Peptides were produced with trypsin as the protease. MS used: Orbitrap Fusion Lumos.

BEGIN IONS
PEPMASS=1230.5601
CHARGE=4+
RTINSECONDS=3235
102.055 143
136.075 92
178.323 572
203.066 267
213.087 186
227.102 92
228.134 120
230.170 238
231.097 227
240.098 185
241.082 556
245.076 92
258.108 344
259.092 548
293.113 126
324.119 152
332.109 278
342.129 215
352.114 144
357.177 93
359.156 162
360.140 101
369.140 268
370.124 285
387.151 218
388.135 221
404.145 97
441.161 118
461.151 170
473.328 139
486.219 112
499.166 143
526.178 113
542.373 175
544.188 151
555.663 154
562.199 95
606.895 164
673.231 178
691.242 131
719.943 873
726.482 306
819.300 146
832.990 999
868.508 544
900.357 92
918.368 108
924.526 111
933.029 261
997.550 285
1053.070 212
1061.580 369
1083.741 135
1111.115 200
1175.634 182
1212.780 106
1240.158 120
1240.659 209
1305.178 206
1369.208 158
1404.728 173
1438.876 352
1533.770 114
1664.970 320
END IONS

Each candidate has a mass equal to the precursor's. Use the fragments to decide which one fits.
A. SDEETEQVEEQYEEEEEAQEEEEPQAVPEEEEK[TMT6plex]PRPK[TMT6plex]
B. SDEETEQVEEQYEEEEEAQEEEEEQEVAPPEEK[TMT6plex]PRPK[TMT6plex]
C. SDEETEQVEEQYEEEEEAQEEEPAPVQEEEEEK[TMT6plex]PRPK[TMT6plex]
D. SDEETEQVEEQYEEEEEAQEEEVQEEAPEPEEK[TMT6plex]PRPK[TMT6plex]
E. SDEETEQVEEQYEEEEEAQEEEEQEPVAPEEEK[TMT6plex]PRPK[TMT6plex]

D
The b and y ions that match come to 16 for A, 18 for B, 16 for C, 25 for D and 16 for E.

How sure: 0.99
Fragment annotation: 832.990 is y10++, 719.943 is y8++, 241.082 is int(EE-H2O), 259.092 is int(EE), 868.508 is y11++, 1061.580 is y14++, 1438.876 is y8, 258.108 is int(EQ), 1664.970 is y10, 726.482 is y4, 370.124 is int(EEE-H2O), 997.550 is y13++, 332.109 is b3, 369.140 is int(EEQ-H2O), 203.066 is b2, 933.029 is y12++, 230.170 is whole tag, 231.097 is int(ET), 388.135 is int(EEE), 387.151 is int(EEQ), 342.129 is int(EET-H2O), 1053.070 is y14-NH3++, 1240.659 is y17++ isotope, 1111.115 is y15++, 213.087 is int(ET-H2O), 240.098 is int(EQ-H2O), 1175.634 is y16++, 673.231 is b6-H2O, 542.373 is y5++, 461.151 is b4, 606.895 is y6++, 359.156 is int(TEQ), 555.663 is y10+++, 544.188 is b5-H2O, 819.300 is b7, 102.055 is immonium E, 473.328 is y2, 1083.741 is y5, 691.242 is b6, 293.113 is int(YE), 228.134 is int(QV), 1240.158 is y17++, 486.219 is int(EQVE), 918.368 is b8, 1212.780 is y6, 360.140 is int(EET), 562.199 is b5, 357.177 is int(EQV), 900.357 is b8-H2O, 227.102 is int(PE), 136.075 is immonium Y, 245.076 is int(DE)